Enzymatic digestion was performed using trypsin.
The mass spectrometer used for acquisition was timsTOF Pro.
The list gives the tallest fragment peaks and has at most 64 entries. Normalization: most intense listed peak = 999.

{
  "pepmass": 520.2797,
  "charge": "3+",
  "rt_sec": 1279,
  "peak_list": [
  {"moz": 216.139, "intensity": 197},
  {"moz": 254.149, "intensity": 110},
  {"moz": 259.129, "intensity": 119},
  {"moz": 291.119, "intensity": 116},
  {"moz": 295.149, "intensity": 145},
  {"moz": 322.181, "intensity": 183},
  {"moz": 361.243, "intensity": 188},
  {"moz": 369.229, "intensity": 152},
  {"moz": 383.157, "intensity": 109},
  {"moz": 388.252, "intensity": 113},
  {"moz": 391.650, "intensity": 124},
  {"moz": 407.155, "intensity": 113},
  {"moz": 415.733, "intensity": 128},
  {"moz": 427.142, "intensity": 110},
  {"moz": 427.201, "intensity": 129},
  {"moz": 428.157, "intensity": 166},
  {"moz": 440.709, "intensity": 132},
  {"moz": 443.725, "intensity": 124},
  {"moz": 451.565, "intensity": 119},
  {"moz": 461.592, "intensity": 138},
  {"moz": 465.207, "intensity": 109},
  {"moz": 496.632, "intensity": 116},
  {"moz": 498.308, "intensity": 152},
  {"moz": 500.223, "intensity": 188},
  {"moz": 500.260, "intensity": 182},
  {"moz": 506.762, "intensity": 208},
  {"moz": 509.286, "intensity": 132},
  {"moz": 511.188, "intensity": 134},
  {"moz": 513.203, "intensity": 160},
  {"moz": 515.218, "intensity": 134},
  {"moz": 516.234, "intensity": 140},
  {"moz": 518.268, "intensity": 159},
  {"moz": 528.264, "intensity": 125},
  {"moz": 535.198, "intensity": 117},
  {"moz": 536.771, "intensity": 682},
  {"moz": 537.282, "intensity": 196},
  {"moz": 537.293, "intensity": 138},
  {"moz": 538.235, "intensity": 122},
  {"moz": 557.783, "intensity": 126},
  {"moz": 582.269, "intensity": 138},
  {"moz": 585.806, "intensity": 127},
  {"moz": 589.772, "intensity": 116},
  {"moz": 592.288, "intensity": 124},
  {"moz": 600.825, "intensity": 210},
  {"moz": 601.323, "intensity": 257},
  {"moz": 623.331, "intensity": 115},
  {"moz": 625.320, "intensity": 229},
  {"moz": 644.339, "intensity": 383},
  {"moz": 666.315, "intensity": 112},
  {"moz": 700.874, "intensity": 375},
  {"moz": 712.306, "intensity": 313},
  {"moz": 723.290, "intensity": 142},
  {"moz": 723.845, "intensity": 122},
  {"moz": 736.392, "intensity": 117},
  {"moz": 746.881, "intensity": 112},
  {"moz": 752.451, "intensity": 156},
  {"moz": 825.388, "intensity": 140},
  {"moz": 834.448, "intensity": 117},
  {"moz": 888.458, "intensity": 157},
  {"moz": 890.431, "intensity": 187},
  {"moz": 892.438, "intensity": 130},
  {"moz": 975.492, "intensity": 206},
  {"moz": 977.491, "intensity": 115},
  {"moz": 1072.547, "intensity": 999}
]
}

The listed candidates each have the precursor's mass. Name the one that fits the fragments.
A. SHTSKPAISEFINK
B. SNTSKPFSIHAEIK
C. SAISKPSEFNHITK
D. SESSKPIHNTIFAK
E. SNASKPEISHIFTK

Option C, SAISKPSEFNHITK.

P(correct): 99%
Marked peaks:
| m/z | ion |
|---|---|
| 361.24 | y3 |
| 498.31 | y4 |
| 888.46 | y7 |
| 975.49 | y8 |
| 1072.55 | y9 |
| 536.77 | y9++ |
| 600.83 | y10++ |
| 644.34 | y11++ |
| 700.87 | y12++ |
| 736.39 | y13++ |
| 528.26 | y9-NH3++ |
| 254.15 | b3-H2O |
| 712.31 | internal PSEFNH |
| 601.32 | y10++ iso1 |